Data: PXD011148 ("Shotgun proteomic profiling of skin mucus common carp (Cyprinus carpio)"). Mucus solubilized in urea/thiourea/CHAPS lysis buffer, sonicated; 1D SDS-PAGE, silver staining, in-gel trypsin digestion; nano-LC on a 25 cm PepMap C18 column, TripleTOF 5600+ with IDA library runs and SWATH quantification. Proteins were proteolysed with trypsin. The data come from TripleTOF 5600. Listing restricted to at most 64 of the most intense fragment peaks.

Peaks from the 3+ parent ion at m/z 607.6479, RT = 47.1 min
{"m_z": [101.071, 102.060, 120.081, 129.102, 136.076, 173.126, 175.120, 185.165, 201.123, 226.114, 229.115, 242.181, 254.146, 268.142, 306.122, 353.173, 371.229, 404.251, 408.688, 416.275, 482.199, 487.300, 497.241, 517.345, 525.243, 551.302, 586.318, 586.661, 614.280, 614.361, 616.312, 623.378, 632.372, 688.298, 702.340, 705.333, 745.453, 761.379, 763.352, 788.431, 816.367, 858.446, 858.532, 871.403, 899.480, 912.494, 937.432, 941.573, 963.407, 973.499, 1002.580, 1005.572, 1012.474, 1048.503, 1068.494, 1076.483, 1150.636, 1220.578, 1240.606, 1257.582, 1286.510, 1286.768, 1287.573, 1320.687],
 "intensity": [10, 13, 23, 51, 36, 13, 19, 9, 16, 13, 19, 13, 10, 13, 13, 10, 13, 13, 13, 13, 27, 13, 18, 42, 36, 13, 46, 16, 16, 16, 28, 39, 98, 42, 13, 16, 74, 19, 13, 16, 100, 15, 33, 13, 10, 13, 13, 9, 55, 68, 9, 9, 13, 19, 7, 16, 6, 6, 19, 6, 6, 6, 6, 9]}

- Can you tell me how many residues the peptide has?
  It contains 14 residues.

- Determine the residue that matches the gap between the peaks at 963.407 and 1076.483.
  The spacing of 113.076 matches leucine or isoleucine (L/I), whose residue mass is 113.084.

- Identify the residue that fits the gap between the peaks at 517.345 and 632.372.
  Subtraction gives 115.027, which matches the residue mass of aspartate (D) (115.027).

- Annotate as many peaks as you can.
  175.120 y1 +R, 517.345 y4 +IKT, 632.372 y5 +D, 745.453 y6 +L, 858.532 y7 +L, 1005.572 y8 +M[Oxidation], 268.142 b2 +[Gln->pyro-Glu]-QR, 525.243 b4 +QE, 688.298 b5 +Y, 816.367 b6 +Q, 408.688 b6²⁺, 963.407 b7 +M[Oxidation], 482.199 b7²⁺, 1076.483 b8 +L, 614.361 y5-H2O, 941.573 y8-CH4SO, 1287.573 b10-NH3, 586.318 precursor-CH4SO³⁺, 101.071 Imm-Q, 136.076 Imm-Y

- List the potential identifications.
  [Gln->pyro-Glu]-QRQEYQM[Oxidation]LLDIKTR
Est. probability: 0.99

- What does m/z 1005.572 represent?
  The identity of the m/z 1005.572 peak is y8: the last 8 residues (MLLDIKTR), charge 1+.

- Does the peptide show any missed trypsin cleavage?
  After R2 and K12; 2 in total.

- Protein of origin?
  Keratin 91 (LOC109112079, A0A8C1M4Z8), residues 387 to 400; the same sequence is also encoded elsewhere (other genes: 2).